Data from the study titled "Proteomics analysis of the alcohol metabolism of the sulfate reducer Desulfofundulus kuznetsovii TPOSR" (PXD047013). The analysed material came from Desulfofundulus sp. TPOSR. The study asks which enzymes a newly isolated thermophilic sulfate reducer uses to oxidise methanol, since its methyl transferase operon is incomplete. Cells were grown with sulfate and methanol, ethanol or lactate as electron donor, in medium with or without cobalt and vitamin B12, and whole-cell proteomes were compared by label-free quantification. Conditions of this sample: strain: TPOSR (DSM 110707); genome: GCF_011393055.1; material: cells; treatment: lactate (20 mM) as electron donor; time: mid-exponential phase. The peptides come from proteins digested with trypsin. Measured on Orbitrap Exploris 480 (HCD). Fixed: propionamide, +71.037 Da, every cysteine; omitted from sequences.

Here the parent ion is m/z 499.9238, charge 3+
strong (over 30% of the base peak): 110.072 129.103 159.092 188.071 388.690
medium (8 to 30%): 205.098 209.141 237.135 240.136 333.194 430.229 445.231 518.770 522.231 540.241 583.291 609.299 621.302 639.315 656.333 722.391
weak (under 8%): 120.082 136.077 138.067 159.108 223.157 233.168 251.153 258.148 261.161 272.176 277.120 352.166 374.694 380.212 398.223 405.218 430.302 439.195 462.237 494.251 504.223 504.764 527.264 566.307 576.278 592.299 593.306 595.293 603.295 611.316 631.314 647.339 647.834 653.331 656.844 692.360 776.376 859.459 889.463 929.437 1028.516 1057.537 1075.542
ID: HVDSTVHLFEKW
Confidence in the match: 0.99
Mods: none
Precursor error: +5.6 ppm
Intensity explained: 73%
Observed mass: 1496.750 Da
Specificity: one end was not made by the enzyme
Labelled peaks: 110.072 [Imm-H], 120.082 [Imm-F], 159.092 [Imm-W], 205.098 [y1], 209.141 [a2], 223.157 [internal HL-CO], 233.168 [internal LF-CO], 237.135 [b2], 240.136 [internal EK-H2O], 251.153 [internal HL], 258.148 [internal EK], 261.161 [internal LF], 277.120 [internal FE], 333.194 [y2], 352.166 [b3], 388.690 [b7++], 398.223 [internal HLF], 405.218 [internal FEK], 430.229 [y6++], 439.195 [b4], 445.231 [b8++], 462.237 [y3], 494.251 [precursor-NH3+++], 518.770 [b9++], 522.231 [b5-H2O], 527.264 [internal HLFE], 540.241 [b5], 583.291 [b10++], 609.299 [y4], 611.316 [a6], 621.302 [b6-H2O], 631.314 [y10++], 639.315 [b6], 647.339 [b11++], 647.834 [b11++ iso1], 722.391 [y5], 776.376 [b7], 859.459 [y6], 889.463 [b8]